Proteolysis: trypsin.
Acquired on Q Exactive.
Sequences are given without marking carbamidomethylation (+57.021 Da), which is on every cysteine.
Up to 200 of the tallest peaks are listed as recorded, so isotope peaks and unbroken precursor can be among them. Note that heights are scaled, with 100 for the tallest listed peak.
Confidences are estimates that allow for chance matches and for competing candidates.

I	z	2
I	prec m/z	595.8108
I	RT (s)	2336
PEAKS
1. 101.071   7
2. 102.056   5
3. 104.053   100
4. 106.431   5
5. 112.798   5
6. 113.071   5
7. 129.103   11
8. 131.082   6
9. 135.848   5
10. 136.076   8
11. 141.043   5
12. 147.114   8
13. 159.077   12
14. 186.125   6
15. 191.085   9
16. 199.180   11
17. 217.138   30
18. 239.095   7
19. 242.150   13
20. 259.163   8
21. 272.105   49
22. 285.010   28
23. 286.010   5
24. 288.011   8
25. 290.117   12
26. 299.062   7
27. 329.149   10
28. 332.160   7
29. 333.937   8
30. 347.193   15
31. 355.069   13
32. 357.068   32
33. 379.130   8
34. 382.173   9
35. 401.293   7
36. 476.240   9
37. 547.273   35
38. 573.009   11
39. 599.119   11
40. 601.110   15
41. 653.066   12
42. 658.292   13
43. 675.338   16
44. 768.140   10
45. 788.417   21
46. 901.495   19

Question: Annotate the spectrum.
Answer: M immonium = 104.05, b3-H2O+ = 272.11, y5+ = 547.27, y7+ = 788.42, y8+ = 901.50, y6+ = 675.34, y3+ = 347.19, LQ internal = 242.15, b3+ = 290.12, b2+ = 159.08, y1-H2O+ = 129.10, QAE internal = 329.15, y4+ = 476.24, y1+ = 147.11, Q immonium = 101.07, a2+ = 131.08, E immonium = 102.06

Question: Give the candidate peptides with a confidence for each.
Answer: ASMILQAEAEK (almost certain)

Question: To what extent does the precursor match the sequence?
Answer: The calculated value is m/z 595.8079, and the resulting error is +4.8 ppm.

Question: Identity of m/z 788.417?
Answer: m/z 788.417, ion y7+, the last 7 residues (LQAEAEK), charge 1+.

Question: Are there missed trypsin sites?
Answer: Missed sites: 0.

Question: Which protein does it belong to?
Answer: Protein QmcA (HMPREF9195_01783, A0AA87TEC0, Treponema medium), residues 204 to 214.